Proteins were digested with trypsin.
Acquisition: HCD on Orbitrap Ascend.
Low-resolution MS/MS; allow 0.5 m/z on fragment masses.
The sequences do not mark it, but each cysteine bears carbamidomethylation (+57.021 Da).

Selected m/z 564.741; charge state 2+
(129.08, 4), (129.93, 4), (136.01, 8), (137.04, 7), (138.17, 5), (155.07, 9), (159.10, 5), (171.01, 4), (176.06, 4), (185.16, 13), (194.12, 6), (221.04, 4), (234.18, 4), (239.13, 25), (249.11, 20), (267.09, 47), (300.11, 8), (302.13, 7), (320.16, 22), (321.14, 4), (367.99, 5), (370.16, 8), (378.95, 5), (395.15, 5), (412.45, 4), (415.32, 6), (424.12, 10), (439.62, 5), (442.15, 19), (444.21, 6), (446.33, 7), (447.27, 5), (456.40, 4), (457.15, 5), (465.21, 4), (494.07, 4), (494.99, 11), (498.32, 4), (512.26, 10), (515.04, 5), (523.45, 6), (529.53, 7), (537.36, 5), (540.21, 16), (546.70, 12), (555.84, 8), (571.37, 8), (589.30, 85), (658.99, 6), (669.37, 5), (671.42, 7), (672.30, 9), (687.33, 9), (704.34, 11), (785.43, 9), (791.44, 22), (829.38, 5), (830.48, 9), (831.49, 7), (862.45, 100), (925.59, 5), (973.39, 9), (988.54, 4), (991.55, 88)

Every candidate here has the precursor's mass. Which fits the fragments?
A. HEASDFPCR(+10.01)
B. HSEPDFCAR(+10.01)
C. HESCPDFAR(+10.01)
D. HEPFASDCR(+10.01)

Final answer: A, HEASDFPCR(+10.01).

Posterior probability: 99%
Explained peaks: 185.16 = y1 +R(+10.01), 442.15 = y3 +PC, 589.30 = y4 +F, 704.34 = y5 +D, 791.44 = y6 +S, 862.45 = y7 +A, 991.55 = y8 +E, 267.09 = b2 +HE, 540.21 = b5 +ASD, 687.33 = b6 +F, 973.39 = y8-H2O, 249.11 = b2-H2O, 320.16 = b3-H2O, 669.37 = b6-H2O, 239.13 = a2, 512.26 = a5, 555.84 = parent-H2O^2+